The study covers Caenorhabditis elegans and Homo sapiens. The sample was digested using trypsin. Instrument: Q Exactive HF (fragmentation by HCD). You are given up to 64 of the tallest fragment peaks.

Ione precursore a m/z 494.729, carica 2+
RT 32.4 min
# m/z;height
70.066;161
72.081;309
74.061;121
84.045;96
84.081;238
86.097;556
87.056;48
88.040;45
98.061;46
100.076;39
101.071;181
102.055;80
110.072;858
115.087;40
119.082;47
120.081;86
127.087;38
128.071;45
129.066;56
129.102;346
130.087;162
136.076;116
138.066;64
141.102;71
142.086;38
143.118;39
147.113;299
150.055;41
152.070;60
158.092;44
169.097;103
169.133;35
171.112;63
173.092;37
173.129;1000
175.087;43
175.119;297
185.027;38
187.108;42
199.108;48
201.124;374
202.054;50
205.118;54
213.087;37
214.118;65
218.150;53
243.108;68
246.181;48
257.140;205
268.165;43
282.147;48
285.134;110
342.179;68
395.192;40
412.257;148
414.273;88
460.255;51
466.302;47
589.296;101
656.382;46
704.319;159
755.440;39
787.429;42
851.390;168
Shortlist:
1. HFDELGDR (very high)
Modifications: none; Elemental formula: C42H61N13O15; Calculated monoisotopic mass: 987.4410 Da; Intensity explained: 35%; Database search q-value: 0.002; Source protein: Trehalase (tre-1, G5EC40); Protein positions: 49-56; Protein's organism: Caenorhabditis elegans; Precursor neutral mass: 987.443 Da
What each peak is:
ion	m/z
imm. H	110.072
imm. L/I	86.097
y1	175.119
a2	257.140
y7	851.390
y6	704.319
b2	285.134
y5	589.296
imm. E-H2O	84.045
imm. F	120.081
imm. E	102.055
y4	460.255
imm. D	88.040
y1-NH3	158.092